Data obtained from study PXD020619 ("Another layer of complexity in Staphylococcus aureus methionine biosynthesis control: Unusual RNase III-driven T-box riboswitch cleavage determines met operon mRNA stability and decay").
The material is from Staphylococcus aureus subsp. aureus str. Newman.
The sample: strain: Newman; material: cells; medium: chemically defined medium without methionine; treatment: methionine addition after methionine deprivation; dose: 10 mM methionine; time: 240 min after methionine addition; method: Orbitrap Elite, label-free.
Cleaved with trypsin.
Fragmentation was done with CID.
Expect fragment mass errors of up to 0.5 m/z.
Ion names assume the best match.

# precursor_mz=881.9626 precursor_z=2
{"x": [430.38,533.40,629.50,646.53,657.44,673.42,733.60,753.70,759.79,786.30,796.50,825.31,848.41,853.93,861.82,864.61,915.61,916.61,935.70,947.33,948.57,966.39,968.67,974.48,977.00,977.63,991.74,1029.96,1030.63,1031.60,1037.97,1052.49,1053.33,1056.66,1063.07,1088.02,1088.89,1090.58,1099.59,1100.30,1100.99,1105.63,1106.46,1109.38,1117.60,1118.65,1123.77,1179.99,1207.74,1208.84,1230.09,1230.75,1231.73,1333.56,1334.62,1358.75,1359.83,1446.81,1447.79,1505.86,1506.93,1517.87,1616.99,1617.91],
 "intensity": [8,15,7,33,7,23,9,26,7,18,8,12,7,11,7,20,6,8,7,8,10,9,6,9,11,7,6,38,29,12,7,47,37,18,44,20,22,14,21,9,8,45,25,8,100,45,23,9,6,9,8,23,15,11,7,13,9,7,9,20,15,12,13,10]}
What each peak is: 430.38 -> y4, 673.42 -> y6 +NE, 915.61 -> y8 +EI, 1030.63 -> y9 +D, 1117.60 -> y10 +S, 1230.75 -> y11 +I, 1358.75 -> y12 +Q, 1505.86 -> y13 +F, 753.70 -> y13(2+), 533.40 -> b4, 646.53 -> b5 +I, 733.60 -> b6 +S, 848.41 -> b7 +D, 977.63 -> b8 +E, 1090.58 -> b9 +I, 1333.56 -> b11 +NE, 1446.81 -> b12 +L, 1517.87 -> b13 +A, 1616.99 -> b14 +V, 1099.59 -> y10-18, 629.50 -> b5-17, 1031.60 -> y9 iso1, 1118.65 -> y10 iso1, 1231.73 -> y11 iso1, 1334.62 -> b11 iso1, 1359.83 -> y12 iso1, 1506.93 -> y13 iso1, 1617.91 -> b14 iso1
Candidate sequences:
#1 (cam)-SIFQISDEINELAVK (70%)
#2 none of these (30%)
Neutral mass: 1761.911 Da